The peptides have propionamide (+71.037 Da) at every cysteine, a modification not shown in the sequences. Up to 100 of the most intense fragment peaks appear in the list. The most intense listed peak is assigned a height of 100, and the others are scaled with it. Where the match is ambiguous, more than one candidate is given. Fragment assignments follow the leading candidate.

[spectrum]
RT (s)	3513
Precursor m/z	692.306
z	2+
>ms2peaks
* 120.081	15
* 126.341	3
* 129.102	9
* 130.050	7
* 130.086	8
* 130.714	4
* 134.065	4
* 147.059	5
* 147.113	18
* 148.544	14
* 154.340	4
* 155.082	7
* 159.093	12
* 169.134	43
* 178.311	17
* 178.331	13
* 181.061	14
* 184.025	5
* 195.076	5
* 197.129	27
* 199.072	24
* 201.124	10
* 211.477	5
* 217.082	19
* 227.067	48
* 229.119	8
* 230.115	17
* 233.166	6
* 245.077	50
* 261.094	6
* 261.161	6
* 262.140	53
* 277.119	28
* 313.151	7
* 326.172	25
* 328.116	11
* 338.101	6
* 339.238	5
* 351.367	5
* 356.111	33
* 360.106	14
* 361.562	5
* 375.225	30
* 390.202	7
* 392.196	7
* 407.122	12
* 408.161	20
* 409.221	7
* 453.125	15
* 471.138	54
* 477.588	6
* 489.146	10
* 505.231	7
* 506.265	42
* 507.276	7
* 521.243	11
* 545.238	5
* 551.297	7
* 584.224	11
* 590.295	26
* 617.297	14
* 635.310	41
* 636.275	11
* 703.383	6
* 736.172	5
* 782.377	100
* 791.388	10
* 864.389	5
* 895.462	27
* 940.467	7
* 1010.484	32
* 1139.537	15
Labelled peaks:
- 120.081: imm F
- 129.102: y_1-H2O
- 130.086: y_1-NH3
- 147.113: y_1
- 201.124: int. DL-CO
- 217.082: a_2
- 227.067: b_2-H2O
- 229.119: int. DL
- 233.166: int. LF-CO
- 245.077: b_2
- 261.161: int. LF
- 262.140: y_2
- 277.119: int. FE
- 356.111: b_3-H2O
- 360.106: int. DED
- 375.225: y_3
- 390.202: int. LFE
- 408.161: int. FEM
- 471.138: b_4-H2O
- 489.146: b_4
- 505.231: int. EDLF
- 506.265: y_4
- 521.243: int. LFEM
- 584.224: b_5-H2O
- 617.297: y_5-H2O
- 635.310: y_5
- 782.377: y_6
- 895.462: y_7
- 1010.484: y_8
- 1139.537: y_9
Interpretation: EDEDLFEMIDK (prob. 99%)
PTMs: none | Cleavages seen: 9 of 10 | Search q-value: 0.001 | Precursor neutral mass: 1382.597 Da | Order taken from the database: E1-D2

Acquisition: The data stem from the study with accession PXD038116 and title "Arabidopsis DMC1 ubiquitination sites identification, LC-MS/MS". Recorded for this sample: organism: Arabidopsis thaliana; material: recombinant DMC1 protein purified from Escherichia coli; treatment: in vitro ubiquitination assay. The peptides come from proteins digested with trypsin. The instrument used was Orbitrap Fusion Lumos.